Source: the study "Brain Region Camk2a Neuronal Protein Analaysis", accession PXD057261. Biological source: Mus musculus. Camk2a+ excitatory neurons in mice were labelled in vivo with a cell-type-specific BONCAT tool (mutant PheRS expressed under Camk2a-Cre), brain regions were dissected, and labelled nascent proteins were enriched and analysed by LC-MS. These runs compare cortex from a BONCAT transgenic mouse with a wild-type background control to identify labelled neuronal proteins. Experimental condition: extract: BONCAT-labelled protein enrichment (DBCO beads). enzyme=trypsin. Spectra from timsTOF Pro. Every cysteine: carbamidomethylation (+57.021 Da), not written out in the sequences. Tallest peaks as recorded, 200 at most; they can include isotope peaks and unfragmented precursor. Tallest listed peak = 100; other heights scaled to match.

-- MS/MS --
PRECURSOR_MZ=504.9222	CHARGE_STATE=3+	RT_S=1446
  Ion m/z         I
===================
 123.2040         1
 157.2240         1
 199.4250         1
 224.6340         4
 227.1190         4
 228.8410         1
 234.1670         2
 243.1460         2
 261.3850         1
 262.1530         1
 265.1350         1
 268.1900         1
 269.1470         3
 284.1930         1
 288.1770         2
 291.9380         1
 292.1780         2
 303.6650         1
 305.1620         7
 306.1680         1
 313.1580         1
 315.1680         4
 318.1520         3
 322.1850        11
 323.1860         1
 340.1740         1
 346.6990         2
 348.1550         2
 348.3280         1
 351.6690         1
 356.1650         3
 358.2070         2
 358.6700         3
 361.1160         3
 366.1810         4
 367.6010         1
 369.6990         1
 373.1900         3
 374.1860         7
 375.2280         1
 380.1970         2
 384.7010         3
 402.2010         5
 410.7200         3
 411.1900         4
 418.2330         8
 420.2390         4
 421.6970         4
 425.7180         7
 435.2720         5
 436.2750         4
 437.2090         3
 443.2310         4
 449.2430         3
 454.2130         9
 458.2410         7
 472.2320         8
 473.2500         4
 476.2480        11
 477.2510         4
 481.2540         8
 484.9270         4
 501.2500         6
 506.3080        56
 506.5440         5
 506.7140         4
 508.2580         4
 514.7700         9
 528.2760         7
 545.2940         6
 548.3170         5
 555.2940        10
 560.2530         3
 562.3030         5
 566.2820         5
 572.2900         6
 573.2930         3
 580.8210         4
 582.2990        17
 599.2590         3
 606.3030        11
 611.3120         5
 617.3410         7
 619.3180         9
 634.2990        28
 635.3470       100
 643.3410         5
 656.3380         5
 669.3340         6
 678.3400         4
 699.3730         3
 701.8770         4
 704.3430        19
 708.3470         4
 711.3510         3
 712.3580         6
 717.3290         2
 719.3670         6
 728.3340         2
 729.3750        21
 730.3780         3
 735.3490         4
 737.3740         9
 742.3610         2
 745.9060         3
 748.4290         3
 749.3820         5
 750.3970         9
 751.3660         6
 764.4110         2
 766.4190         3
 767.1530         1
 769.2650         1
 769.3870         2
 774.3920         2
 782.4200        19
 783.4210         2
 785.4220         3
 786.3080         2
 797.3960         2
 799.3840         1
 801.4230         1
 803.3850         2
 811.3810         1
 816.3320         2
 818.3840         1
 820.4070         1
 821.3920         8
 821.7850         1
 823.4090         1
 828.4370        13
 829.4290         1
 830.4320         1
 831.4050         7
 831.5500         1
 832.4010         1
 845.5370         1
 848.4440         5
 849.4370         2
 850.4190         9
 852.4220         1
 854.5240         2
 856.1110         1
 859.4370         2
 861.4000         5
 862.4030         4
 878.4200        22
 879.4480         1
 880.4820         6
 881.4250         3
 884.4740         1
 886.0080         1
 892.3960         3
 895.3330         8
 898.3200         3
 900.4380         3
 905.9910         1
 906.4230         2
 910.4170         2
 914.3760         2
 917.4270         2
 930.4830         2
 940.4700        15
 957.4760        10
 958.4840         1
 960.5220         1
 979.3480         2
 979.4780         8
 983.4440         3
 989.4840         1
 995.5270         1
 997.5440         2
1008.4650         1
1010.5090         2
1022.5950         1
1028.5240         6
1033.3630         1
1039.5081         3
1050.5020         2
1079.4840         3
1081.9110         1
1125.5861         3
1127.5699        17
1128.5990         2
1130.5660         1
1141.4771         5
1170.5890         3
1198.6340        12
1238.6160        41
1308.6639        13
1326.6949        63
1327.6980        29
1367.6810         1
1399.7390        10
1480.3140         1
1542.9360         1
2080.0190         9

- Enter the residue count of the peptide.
  The peptide has 12 residues.

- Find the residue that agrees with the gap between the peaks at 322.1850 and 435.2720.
  The two peaks differ by 113.0870; this matches leucine or isoleucine (L/I), residue mass 113.0841.

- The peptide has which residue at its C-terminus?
  R (arginine).

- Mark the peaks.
  305.1620 = y2-NH3, 306.1680 = y2-NH3+i, 322.1850 = y2, 323.1860 = y2+i, 348.1550 = internal FEA, 366.1810 = b6^2, 435.2720 = y3, 454.2130 = b4-NH3, 606.3030 = a5, 617.3410 = y5-H2O, 634.2990 = b5, 635.3470 = y5, 719.3670 = y11-H2O^2, 764.4110 = y6-H2O, 782.4200 = y6, 783.4210 = y6+i, 850.4190 = a7, 861.4000 = b7-NH3, 862.4030 = b7-NH3+i, 878.4200 = b7, 1198.6340 = y9, 1308.6639 = y10-H2O, 1326.6949 = y10, 1327.6980 = y10+i

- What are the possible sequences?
  * GEQRYPFEALFR | firm, 99%

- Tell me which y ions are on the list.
  y2, y3, y5, y6, y9 and y10.

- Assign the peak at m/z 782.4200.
  m/z 782.4200, ion y6, the last 6 residues (FEALFR), charge 1+.